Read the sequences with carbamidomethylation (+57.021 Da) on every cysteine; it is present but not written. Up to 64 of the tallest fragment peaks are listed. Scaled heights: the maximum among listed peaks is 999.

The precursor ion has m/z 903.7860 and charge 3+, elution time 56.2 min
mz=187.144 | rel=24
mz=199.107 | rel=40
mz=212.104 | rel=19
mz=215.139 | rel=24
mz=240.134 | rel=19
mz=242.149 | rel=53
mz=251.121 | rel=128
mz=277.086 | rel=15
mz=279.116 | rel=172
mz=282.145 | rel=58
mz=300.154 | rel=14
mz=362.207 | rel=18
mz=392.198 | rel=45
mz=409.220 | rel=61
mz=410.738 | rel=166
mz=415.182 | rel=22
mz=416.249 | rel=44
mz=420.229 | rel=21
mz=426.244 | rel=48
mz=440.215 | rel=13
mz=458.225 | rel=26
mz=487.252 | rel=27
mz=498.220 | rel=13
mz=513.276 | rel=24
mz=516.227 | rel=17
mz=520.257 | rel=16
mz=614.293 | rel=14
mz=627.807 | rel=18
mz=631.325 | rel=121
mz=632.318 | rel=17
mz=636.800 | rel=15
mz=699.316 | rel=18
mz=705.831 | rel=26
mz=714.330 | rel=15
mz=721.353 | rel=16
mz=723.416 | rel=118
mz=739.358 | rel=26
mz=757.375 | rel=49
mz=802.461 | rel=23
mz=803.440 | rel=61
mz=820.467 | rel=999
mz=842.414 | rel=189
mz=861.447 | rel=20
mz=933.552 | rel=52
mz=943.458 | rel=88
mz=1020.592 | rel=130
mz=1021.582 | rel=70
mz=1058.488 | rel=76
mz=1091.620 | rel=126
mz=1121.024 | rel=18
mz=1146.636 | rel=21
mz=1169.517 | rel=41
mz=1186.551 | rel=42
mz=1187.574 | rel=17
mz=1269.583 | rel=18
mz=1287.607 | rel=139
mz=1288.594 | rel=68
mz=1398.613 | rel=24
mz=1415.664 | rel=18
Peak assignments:
426.244	y4
513.276	y5
723.416	y7
362.207	y7^2
820.467	y8
410.738	y8^2
933.552	y9
1020.592	y10
1091.620	y11
458.225	b4
757.375	b7
636.800	b12^2
409.220	y4-17
802.461	y8-18
803.440	y8-17
240.134	b2-18
440.215	b4-18
739.358	b7-18
520.257	b10-17^2
199.107	PT internal
282.145	PTT-18 internal
300.154	PTT internal
415.182	PTTD internal
516.227	PTTDT internal
Rank 1: EKAEPTTPTTDTCSVASLPPLSPGPR
How sure: fairly confident
Precursor error: +1.3 ppm | Backbone bonds with an ion: 10 of 25 | Source protein: protein kinase C (DPMN_096446, A0A9D4L9S1) | Residues: 83-108 | Taxon: Dreissena polymorpha | Precursor neutral mass: 2708.336 Da | Stretches of unproven order: E1-E4, P5-T7, P8-T12, C13-V15, P20-L21, P23-R26

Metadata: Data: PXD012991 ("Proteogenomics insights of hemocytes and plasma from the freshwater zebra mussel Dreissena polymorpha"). Origin (species): Dreissena polymorpha. Enzyme used for proteolysis: trypsin. Analysis was carried out on Q Exactive.